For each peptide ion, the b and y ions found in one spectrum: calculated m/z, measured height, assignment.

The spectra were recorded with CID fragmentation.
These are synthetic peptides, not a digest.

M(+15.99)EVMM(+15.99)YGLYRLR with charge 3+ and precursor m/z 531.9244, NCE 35
  175.1190 (2) [y1]
  277.0853 (8) [b2]
  360.7294 (2) [y5++]
  376.1537 (14) [b3]
  389.2401 (8) [y6++]
  444.3041 (4) [y3]
  470.7718 (24) [y7++]
  507.1942 (25) [b4]
  544.2895 (16) [y8++]
  609.8098 (94) [y9++]
  659.3439 (100) [y10++]
  710.3271 (4) [b11++]
  720.4515 (2) [y5]
  723.8652 (22) [y11++]

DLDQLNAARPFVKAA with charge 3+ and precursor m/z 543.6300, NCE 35
  229.1183 (11) [b2]
  316.6920 (2) [y6++]
  344.1452 (5) [b3]
  394.7425 (11) [y7++]
  430.2610 (9) [y8++]
  465.7796 (10) [y9++]
  472.2038 (5) [b4]
  499.2567 (17) [b9++]
  522.8011 (22) [y10++]
  579.3431 (20) [y11++]
  585.2878 (6) [b5]
  632.3766 (25) [y6]
  643.3724 (16) [y12++]
  699.3308 (2) [b6]
  700.8859 (100) [y13++]
  770.3679 (3) [b7]
  841.4050 (2) [b8]

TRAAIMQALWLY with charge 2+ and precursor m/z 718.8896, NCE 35
  295.1652 (21) [y2]
  329.1932 (2) [b3]
  400.2303 (2) [b4]
  422.2289 (1) [b8++]
  478.7709 (5) [b9++]
  481.2445 (15) [y3]
  513.3143 (15) [b5]
  571.8106 (76) [b10++]
  594.3286 (5) [y4]
  628.3526 (100) [b11++]
  644.3549 (10) [b6]
  665.3657 (5) [y5]
  772.4134 (12) [b7]
  793.4243 (5) [y6]
  843.4506 (9) [b8]
  924.4648 (7) [y7]
  956.5346 (47) [b9]
  1037.5488 (1) [y8]
  1142.6139 (54) [b10]
  1179.6230 (1) [y10]
  1255.6980 (3) [b11]

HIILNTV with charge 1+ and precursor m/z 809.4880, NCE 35
  251.1503 (18) [b2]
  333.1768 (4) [y3]
  364.2343 (54) [b3]
  446.2609 (1) [y4]
  477.3184 (61) [b4]
  559.3450 (30) [y5]
  591.3613 (76) [b5]
  672.4291 (4) [y6]
  692.4090 (100) [b6]